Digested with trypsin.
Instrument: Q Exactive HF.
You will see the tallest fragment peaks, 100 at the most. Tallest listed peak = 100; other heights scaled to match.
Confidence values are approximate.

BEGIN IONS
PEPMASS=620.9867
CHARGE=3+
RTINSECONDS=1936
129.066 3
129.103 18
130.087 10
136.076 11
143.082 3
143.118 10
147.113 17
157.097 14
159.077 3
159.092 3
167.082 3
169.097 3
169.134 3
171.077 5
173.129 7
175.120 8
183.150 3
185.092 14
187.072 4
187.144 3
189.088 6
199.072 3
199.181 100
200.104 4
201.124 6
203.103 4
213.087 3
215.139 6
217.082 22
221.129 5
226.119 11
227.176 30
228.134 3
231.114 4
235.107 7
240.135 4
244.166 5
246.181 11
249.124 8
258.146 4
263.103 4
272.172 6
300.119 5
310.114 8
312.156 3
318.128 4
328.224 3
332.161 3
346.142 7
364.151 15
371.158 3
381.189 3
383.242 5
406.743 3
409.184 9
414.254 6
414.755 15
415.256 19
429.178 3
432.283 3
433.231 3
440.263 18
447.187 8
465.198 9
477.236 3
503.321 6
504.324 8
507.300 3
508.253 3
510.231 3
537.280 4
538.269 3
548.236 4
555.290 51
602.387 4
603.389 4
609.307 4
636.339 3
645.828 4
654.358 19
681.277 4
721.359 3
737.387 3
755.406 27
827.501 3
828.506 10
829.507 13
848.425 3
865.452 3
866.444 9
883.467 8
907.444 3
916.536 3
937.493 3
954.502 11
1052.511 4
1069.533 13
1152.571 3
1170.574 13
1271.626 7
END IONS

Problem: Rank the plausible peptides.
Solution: LITDFTTDAQTVN[+0.9840]GHVK (confidence 0.99)

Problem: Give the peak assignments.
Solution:
129.103: y1-18
130.087: y1-17
147.113: y1
159.077: internal-DA-28
173.129: internal-TV-28
185.092: internal-TT-18
187.072: internal-DA
187.144: internal-IT-28
189.088: internal-TD-28
199.072: internal-TD-18
199.181: a2
200.104: internal-AQ
201.124: internal-TV
203.103: internal-TT
215.139: internal-IT
217.082: internal-TD
221.129: internal-FT-28
227.176: b2
231.114: internal-FT-18
235.107: internal-DF-28
246.181: y2
249.124: internal-FT
263.103: internal-DF
300.119: internal-TTD-18
310.114: internal-N[+0.9840]GH
318.128: internal-TTD
328.224: b3
346.142: internal-TDF-18
364.151: internal-TDF
383.242: y3
409.184: internal-VN[+0.9840]GH
433.231: y8-18^2
440.263: y4
465.198: internal-TDFT
477.236: internal-ITDF
555.290: y5
654.358: y6
755.406: y7
865.452: y8-18
866.444: y8-17
883.467: y8
907.444: b8
954.502: y9
1052.511: y10-17
1069.533: y10
1152.571: y11-18
1170.574: y11
1271.626: y12